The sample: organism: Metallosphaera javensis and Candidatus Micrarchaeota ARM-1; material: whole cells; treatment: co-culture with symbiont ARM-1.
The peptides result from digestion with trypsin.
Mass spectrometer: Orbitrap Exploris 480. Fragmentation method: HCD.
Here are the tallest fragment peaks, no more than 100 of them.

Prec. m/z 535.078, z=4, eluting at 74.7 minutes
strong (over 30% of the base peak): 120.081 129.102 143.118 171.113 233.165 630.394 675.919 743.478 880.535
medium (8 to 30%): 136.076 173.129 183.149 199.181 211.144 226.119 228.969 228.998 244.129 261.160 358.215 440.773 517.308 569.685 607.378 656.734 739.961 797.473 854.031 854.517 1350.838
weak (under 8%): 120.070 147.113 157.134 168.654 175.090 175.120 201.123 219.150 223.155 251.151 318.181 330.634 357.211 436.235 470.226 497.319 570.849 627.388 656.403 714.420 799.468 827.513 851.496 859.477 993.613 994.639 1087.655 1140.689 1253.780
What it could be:
1. AVFLLDKPLFLHILTQLR	very high
Mods: none | Molecular formula: C104H169N25O23 | Calculated monoisotopic mass: 2136.2823 Da | Bonds covered: 14 of 17 | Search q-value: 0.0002 | Neutral mass: 2136.283 Da
Fragment assignments: imm(F) at 120.081 | a2 at 143.118 | b2 at 171.113 | y1 at 175.120 | int. PL-28 at 183.149 | int. PL at 211.144 | int. LH-28 at 223.155 | int. FL-28 at 233.165 | int. DK at 244.129 | int. LH at 251.151 | int. FL at 261.160 | b3 at 318.181 | int. PLF at 358.215 | y7^2 at 440.773 | y8^2 at 497.319 | y4 at 517.308 | y14^3 at 569.685 | y9^2 at 570.849 | y15^3 at 607.378 | y10^2 at 627.388 | y5 at 630.394 | y16^3 at 656.403 | y11^2 at 675.919 | y12^2 at 739.961 | y6 at 743.478 | y13^2 at 797.473 | y14^2 at 854.031 | y7 at 880.535 | y8 at 993.613 | y9 at 1140.689 | y10 at 1253.780 | y11 at 1350.838